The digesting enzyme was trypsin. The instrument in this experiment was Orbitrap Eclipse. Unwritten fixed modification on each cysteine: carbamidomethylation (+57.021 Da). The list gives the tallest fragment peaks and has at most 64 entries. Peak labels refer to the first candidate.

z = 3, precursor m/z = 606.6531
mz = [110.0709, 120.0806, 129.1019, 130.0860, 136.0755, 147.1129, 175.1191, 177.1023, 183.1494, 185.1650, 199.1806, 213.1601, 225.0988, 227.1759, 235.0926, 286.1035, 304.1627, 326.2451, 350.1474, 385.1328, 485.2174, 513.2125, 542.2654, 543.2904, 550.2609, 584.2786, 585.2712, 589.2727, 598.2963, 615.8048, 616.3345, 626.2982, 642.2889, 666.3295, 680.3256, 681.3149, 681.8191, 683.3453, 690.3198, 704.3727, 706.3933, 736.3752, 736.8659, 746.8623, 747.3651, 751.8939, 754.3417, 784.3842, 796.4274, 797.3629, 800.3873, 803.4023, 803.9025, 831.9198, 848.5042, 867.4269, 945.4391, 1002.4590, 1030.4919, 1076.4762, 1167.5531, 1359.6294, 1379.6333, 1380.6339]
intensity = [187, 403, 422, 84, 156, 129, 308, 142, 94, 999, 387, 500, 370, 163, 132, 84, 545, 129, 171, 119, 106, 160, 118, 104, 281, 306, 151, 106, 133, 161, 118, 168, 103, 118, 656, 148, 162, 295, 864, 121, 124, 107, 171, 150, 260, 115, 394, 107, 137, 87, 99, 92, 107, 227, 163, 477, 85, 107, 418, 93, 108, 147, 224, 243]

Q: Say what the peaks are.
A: 110.0709 is imm. H; 120.0806 is imm. F; 136.0755 is imm. Y; 175.1191 is y1; 185.1650 is a2; 199.1806 is int(II-CO); 213.1601 is b2; 227.1759 is int(II); 304.1627 is y2; 326.2451 is b3; 350.1474 is int(PDH); 513.2125 is int(PDHY); 584.2786 is y9++; 626.2982 is int(PDHYI); 681.3149 is y11-H2O++; 681.8191 is y11-H2O++ isotope; 690.3198 is y11++; 746.8623 is y12++; 747.3651 is y12++ isotope; 754.3417 is y6; 803.4023 is y13++; 803.9025 is y13++ isotope; 867.4269 is y7; 1030.4919 is y8; 1167.5531 is y9; 1379.6333 is y11; 1380.6339 is y11 isotope

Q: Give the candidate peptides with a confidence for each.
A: LVIIPDHYIFTSDER, probability 0.99

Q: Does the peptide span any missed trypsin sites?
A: Zero missed sites.

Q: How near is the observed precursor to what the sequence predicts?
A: A theoretical m/z of 606.6526 puts the error at +0.8 ppm.

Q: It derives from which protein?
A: 3-isopropylmalate dehydratase large subunit (KIW84_063459, A0A9D4W7R0, Pisum sativum), residues 126 to 140.